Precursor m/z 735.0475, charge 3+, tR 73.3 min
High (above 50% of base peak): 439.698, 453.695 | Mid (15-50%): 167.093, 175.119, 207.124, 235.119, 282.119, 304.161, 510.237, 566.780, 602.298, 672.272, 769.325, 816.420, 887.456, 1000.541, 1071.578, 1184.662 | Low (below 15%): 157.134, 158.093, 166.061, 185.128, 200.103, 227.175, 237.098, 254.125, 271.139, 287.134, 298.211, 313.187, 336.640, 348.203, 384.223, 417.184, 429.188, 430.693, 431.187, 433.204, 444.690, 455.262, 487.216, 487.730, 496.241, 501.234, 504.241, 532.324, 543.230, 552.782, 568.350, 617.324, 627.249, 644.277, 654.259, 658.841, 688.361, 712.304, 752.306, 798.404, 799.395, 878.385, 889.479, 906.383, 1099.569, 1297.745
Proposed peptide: [Carbamidomethyl]-HSFNEPHILAIAQAIAEER
Conf.: about even
Other contenders: H[Carbamidomethyl]SFNEPHILAIAQAIAEER, less likely
Neutral mass: 2202.121 Da
Peak annotations for the first candidate: b7^2+ (453.695), y11 (1184.662), a1 (167.093), b5 (672.272), y8 (887.456), y10 (1071.578), b8^2+ (510.237), y9 (1000.541), b9^2+ (566.780), b10^2+ (602.298), PH internal (235.119), b6 (769.325), y2 (304.161), y7 (816.420), b2 (282.119), y1 (175.119), PH-CO internal (207.124), y6 (688.361), y12 (1297.745), b7 (906.383), b4 (543.230), b7-H2O^2+ (444.690), y5 (617.324), y4 (504.241), AQA internal (271.139), PHI internal (348.203), b5-H2O (654.259), y7-NH3 (799.395), AQ internal (200.103), a2 (254.125), AIAQ internal (384.223), b11^2+ (658.841), LA internal (185.128), PHILA internal (532.324), y7-H2O (798.404), b8-H2O^2+ (501.234), b3 (429.188), a5 (644.277), y4-NH3 (487.216), y2-NH3 (287.134), ILA internal (298.211), IAQ internal (313.187), IL internal (227.175), y3 (433.204), b6-NH3 (752.306), b5^2+ (336.640), y1-NH3 (158.093), a7 (878.385), LA-CO internal (157.134)

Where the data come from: The sample was prepared from Escherichia coli. The digest was prepared with trypsin. The mass spectrometer used was Q Exactive, with HCD as the fragmentation method.